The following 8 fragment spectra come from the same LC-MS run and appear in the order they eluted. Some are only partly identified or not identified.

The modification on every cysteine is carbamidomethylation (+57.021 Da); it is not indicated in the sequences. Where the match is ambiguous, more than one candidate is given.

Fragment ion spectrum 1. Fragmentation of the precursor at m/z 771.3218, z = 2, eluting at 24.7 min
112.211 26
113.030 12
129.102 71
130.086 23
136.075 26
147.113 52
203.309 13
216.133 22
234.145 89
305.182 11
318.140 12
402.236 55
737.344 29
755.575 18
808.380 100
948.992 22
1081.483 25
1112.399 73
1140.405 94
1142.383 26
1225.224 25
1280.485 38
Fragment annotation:
| m/z | ion |
|---|---|
| 129.102 | y1-H2O |
| 130.086 | y1-NH3 |
| 147.113 | y1 |
| 216.133 | y2-H2O |
| 234.145 | y2 |
| 305.182 | y3 |
| 402.236 | y4 |
| 737.344 | y7 |
| 808.380 | y8 |
| 1140.405 | b10 |
Putative peptide: ADNCCIAPSEPASK, carrying a sodium ion in place of a proton (+21.982 Da) at an undetermined site [90%]

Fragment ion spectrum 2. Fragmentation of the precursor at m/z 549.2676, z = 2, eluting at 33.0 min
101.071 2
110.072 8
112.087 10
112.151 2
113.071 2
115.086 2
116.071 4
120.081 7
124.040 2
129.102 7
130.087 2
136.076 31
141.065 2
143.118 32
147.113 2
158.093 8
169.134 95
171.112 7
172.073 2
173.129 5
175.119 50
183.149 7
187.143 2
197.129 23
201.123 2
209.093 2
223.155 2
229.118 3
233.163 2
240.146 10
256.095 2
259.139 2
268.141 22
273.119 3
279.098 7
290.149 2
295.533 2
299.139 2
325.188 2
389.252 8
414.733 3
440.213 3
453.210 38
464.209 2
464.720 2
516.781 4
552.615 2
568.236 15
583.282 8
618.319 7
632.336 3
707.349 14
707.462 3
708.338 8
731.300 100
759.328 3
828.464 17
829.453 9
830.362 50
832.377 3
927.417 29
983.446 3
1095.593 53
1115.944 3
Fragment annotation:
| m/z | ion |
|---|---|
| 112.087 | imm R-NH3 |
| 136.076 | imm Y |
| 143.118 | a2 |
| 158.093 | y1-NH3 |
| 169.134 | VP-CO internal |
| 171.112 | b2 |
| 175.119 | y1 |
| 197.129 | VP internal |
| 273.119 | y2-NH3 |
| 279.098 | YD internal |
| 290.149 | y2 |
| 453.210 | y3 |
| 464.209 | y7²⁺ |
| 568.236 | y4 |
| 731.300 | y5 |
| 830.362 | y6 |
| 927.417 | y7 |
Putative peptide: AVPVYDYDR [99%]
Modified residues: none | Calculated monoisotopic mass: 1096.5189 Da | Error: +1.6 ppm | Bonds covered: 7 of 8 | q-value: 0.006

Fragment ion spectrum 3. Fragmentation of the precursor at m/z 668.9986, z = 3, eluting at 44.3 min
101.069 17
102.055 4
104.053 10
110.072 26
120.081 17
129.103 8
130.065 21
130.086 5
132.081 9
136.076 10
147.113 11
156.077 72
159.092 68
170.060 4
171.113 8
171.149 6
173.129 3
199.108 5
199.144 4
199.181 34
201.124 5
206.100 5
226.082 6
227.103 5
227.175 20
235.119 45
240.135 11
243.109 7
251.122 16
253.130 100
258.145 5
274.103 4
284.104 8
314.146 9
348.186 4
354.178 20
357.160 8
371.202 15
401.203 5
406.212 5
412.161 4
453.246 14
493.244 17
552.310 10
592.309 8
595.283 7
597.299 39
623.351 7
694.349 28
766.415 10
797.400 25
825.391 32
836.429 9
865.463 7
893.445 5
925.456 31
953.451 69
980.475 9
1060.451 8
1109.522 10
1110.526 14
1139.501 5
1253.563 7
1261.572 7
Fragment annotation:
| m/z | ion |
|---|---|
| 102.055 | imm E |
| 110.072 | imm H |
| 120.081 | imm F |
| 129.103 | y1-H2O |
| 130.086 | y1-NH3 |
| 147.113 | y1 |
| 240.135 | b3-H2O |
| 258.145 | b3 |
| 1261.572 | y12 |
Putative peptide: GSLLSGEVFDDSSQAGGHIK via the M+1 peak [50%] / another sequence or form [50%]

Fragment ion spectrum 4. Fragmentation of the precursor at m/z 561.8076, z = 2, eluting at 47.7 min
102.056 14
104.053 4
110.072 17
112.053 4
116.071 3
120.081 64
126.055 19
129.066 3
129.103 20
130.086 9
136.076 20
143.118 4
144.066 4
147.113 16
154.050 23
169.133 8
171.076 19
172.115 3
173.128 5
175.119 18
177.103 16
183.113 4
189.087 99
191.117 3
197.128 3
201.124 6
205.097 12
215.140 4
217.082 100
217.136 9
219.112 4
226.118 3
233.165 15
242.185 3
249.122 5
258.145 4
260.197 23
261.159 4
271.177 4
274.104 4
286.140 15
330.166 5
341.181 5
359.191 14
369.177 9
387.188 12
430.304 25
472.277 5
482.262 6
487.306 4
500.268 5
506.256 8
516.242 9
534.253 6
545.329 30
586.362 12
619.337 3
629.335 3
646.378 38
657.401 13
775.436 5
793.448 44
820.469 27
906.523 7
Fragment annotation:
| m/z | ion |
|---|---|
| 102.056 | imm E |
| 120.081 | imm F |
| 129.103 | y1-H2O |
| 130.086 | y1-NH3 |
| 147.113 | y1 |
| 189.087 | a2 |
| 217.082 | b2 |
| 233.165 | IF-CO internal |
| 242.185 | y2-H2O |
| 249.122 | FT internal |
| 260.197 | y2 |
| 261.159 | IF internal |
| 274.104 | TN[Deamidated]G internal |
| 286.140 | N[Deamidated]GI internal |
| 330.166 | b3 |
| 387.188 | TN[Deamidated]GI internal |
| 430.304 | y4 |
| 545.329 | y5 |
| 646.378 | y6 |
| 775.436 | y7-H2O |
| 793.448 | y7 |
| 906.523 | y8 |
Putative peptide: SEIFTN[Deamidated]GIIK [99%]
Modified residues: deamidation on N6 | Calculated monoisotopic mass: 1121.5968 Da | Error: +3.4 ppm | Bonds covered: 7 of 9 | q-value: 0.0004

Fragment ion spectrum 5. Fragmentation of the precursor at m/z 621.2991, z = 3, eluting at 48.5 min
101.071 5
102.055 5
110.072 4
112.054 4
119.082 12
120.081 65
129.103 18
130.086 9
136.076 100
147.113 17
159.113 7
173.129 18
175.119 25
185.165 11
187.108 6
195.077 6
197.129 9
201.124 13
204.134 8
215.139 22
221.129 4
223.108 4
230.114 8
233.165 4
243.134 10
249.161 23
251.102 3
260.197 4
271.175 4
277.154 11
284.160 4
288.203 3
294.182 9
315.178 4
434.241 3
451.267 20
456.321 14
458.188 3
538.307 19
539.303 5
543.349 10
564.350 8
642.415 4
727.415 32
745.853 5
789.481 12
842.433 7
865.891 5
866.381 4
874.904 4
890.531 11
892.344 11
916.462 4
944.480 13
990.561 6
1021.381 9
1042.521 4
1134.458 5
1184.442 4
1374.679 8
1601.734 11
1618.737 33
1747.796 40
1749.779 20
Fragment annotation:
| m/z | ion |
|---|---|
| 102.055 | imm E |
| 120.081 | imm F |
| 136.076 | imm Y |
| 175.119 | y1 |
| 215.139 | a2 |
| 243.134 | b2 |
| 249.161 | YI-CO internal |
| 271.175 | y2-NH3 |
| 277.154 | YI internal |
| 288.203 | y2 |
| 434.241 | y3-NH3 |
| 451.267 | y3 |
| 564.350 | y4 |
| 727.415 | y5 |
| 842.433 | y6 |
| 865.891 | y13-NH3²⁺ |
| 1134.458 | b9 |
| 1374.679 | y10 |
| 1601.734 | y12-NH3 |
| 1618.737 | y12 |
| 1747.796 | y13 |
Putative peptide: IEEDRDNFDYIYLR via the M+1 peak [99%]
Modified residues: none | Calculated monoisotopic mass: 1859.8690 Da | Bonds covered: 9 of 13 | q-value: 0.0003

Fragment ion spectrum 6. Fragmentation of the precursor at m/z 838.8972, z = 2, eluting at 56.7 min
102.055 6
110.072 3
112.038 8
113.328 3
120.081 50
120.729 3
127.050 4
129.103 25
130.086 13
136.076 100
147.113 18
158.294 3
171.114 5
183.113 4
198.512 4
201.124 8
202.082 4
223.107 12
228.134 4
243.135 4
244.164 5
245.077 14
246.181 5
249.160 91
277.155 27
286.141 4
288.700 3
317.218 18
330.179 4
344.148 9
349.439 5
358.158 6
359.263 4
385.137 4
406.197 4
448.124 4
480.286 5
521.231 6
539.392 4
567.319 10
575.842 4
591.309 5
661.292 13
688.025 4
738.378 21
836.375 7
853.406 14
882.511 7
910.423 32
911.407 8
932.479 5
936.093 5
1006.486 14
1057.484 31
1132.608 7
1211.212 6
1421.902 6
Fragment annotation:
| m/z | ion |
|---|---|
| 102.055 | imm E |
| 120.081 | imm F |
| 129.103 | y1-H2O |
| 130.086 | y1-NH3 |
| 136.076 | imm Y |
| 147.113 | y1 |
| 171.114 | GL internal |
| 202.082 | NS internal |
| 243.135 | IE internal |
| 245.077 | ED internal |
| 249.160 | a2 |
| 277.155 | b2 |
| 317.218 | y3 |
| 344.148 | EDV internal |
| 358.158 | IED internal |
| 406.197 | b3 |
| 480.286 | y4 |
| 521.231 | b4 |
| 567.319 | y5 |
| 738.378 | y7 |
| 836.375 | y8-NH3 |
| 853.406 | y8 |
| 910.423 | y9 |
| 1057.484 | y10 |
Putative peptide: YIEDVFGN[Deamidated]GNSYGLK [98%]
Modified residues: deamidation on N8 | Calculated monoisotopic mass: 1675.7730 Da | Error: +4.1 ppm | Bonds covered: 11 of 14 | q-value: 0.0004

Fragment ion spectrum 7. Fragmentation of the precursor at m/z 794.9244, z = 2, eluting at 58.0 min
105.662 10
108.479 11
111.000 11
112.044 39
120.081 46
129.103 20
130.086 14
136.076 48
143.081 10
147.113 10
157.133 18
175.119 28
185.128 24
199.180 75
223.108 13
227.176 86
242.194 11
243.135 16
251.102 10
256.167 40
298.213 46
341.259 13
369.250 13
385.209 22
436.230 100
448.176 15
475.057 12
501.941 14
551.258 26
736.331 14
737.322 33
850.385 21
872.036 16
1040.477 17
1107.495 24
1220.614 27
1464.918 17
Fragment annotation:
| m/z | ion |
|---|---|
| 120.081 | imm F |
| 143.081 | AA internal |
| 157.133 | IA-CO internal |
| 175.119 | y1 |
| 185.128 | IA internal |
| 199.180 | a2 |
| 227.176 | b2 |
| 243.135 | LE internal |
| 256.167 | IAA internal |
| 298.213 | b3 |
| 369.250 | b4 |
| 385.209 | AALE internal |
| 436.230 | y3 |
| 551.258 | y4 |
| 737.322 | y6 |
Putative peptide: LIAALEQLGEN[Deamidated]NFR [98%]
Modified residues: deamidation on N11 | Calculated monoisotopic mass: 1587.8257 Da | Error: +5.4 ppm | Bonds covered: 7 of 13 | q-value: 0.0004

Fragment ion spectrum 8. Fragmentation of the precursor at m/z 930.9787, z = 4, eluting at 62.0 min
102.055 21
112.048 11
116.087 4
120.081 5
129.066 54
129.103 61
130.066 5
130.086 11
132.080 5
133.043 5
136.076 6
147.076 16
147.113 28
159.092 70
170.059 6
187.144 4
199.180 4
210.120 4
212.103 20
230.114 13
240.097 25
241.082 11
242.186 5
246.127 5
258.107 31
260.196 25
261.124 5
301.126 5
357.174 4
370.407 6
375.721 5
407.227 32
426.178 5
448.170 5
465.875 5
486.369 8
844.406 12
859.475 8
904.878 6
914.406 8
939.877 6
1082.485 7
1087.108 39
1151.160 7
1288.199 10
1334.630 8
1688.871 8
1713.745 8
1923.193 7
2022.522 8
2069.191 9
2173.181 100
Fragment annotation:
| m/z | ion |
|---|---|
| 102.055 | a1 |
| 129.103 | y1-H2O |
| 130.086 | y1-NH3 |
| 133.043 | imm C(cam) |
| 136.076 | imm Y |
| 147.113 | y1 |
| 159.092 | imm W |
| 187.144 | y3²⁺ |
| 230.114 | a2 |
| 240.097 | b2-H2O |
| 241.082 | b2-NH3 |
| 242.186 | y2-H2O |
| 258.107 | b2 |
| 260.196 | y2 |
| 301.126 | WN internal |
| 357.174 | NEL internal |
| 426.178 | b3-H2O |
| 486.369 | y4 |
| 1087.108 | y19²⁺ |
| 1688.871 | y14-NH3 |
| 2173.181 | y19 |
Putative peptide: EQWNDGSNTLCIKPGTVIVYDRNDITNELLLK via the M+2 peak [60%] / another sequence or form [40%]

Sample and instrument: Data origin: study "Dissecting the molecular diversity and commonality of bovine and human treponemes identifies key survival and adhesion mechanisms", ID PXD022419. Sample details: organism: Treponema pedis; material: cell pellet. Protein digestion was performed with trypsin. MS/MS acquired on Q Exactive.